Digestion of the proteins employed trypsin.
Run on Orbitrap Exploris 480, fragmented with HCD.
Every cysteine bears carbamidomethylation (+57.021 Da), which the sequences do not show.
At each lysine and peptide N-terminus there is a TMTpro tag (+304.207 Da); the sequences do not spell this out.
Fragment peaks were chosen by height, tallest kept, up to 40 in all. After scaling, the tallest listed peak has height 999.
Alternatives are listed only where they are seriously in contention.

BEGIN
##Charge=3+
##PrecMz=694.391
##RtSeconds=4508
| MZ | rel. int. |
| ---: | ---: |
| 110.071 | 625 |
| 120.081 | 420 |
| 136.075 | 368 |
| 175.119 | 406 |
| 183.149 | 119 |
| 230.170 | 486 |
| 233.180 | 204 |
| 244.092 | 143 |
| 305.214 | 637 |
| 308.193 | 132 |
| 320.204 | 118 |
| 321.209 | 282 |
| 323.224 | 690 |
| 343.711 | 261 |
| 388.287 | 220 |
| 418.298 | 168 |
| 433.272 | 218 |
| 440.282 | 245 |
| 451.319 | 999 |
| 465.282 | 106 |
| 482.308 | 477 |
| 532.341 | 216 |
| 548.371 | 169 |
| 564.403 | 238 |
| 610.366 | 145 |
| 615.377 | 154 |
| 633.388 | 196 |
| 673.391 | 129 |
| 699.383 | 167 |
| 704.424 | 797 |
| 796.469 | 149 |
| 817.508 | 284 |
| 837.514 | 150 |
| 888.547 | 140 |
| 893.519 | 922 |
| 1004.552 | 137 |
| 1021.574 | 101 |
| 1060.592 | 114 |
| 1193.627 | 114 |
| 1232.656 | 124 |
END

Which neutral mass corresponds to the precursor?
Result 2080.151 Da; calc: (m/z − 1.00728) × 3.

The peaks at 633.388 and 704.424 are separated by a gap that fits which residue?
Observed 71.036, residue mass 71.037, matched to alanine (A).

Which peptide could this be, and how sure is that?
QVTALAGDQPSVQPPLR
Confidence: 0.99

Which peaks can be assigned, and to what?
175.119 is y(1), 244.092 is AGD internal, 305.214 is intact tag, 433.272 is b(1), 465.282 is y(4)-NH3, 482.308 is y(4), 532.341 is b(2), 610.366 is y(5), 615.377 is b(3)-H2O, 633.388 is b(3), 704.424 is b(4), 796.469 is y(7), 817.508 is b(5), 888.547 is b(6), 893.519 is y(8), 1004.552 is y(9)-NH3, 1021.574 is y(9), 1060.592 is b(8), 1193.627 is y(11)

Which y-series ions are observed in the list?
y1, y4, y5, y7, y8, y9 and y11.